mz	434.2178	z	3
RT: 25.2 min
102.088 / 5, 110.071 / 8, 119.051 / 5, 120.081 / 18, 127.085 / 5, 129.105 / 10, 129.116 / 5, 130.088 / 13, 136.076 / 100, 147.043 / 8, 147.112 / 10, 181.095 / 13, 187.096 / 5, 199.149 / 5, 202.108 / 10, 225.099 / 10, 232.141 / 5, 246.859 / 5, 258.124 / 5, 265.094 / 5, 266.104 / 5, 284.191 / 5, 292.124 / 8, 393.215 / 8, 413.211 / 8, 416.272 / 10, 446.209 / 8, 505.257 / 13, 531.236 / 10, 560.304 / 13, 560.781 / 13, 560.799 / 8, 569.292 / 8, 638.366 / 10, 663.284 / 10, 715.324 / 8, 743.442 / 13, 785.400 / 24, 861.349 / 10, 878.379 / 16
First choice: YQSHFSQYIK
Match confidence: probable
Elemental formula: C61H85N15O17; Bonds covered: 6 of 9; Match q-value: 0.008; Observed mass: 1299.632 Da; Stretches of unproven order: S3-H4, S6-Q7, Y8-I9
Fragment ions: imm. Y = 136.08; imm. F = 120.08; b7 = 878.38; y1-NH3 = 130.09; y8^2+ = 505.26; y9-NH3^2+ = 560.78; y1 = 147.11; internal-SH = 225.10; b5 = 663.28; b7-NH3 = 861.35; imm. H = 110.07; b2 = 292.12; y6^2+ = 393.22; y9^2+ = 569.29

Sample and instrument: The analysed material came from Cannabis sativa. The study asks how cadmium and zinc stress affect bast fibre formation in young hemp hypocotyls, and whether silicon protects against them. Plants were grown as control, silicon alone, cadmium, cadmium plus silicon, zinc, and zinc plus silicon, with 4 biological replicates each. Hypocotyl cell wall proteins were extracted in fractions and analysed by proteomics alongside microscopy. Peptides were produced with trypsin as the protease. The peptide ions were fragmented by CID; the mass spectrometer was TripleTOF 6600.